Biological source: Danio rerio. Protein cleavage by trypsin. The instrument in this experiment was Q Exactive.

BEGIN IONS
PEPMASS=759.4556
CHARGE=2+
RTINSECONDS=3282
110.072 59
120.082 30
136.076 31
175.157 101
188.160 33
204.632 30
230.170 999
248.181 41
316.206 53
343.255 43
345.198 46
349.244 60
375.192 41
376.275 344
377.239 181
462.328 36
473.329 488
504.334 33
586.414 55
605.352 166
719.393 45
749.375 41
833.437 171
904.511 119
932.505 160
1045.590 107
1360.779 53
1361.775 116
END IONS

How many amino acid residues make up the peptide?
Peptide length = 10 residues.

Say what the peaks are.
[(376.28, "y1 +K(tmt)"), (473.33, "y2 +P"), (586.41, "y3 +L"), (377.24, "b1 +(tmt)-F"), (605.35, "b3 +LD"), (719.39, "b4 +N"), (833.44, "b6 +GG"), (932.51, "b7 +V"), (1045.59, "b8 +L"), (349.24, "a1"), (462.33, "a2"), (904.51, "a7"), (120.08, "imm. F"), (230.17, "whole tag")]

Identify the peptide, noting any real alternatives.
1. (tmt)-FLDNGGVLPK(tmt), probability 0.99

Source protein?
Protein disulfide-isomerase A2 isoform X1 (pdia2, A0AC58HIL2), residues 504 to 513.

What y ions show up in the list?
y1, y2 and y3.

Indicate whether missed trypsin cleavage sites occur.
No site was missed.

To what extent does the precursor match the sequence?
Theory gives m/z 759.4582; the error is then -3.5 ppm.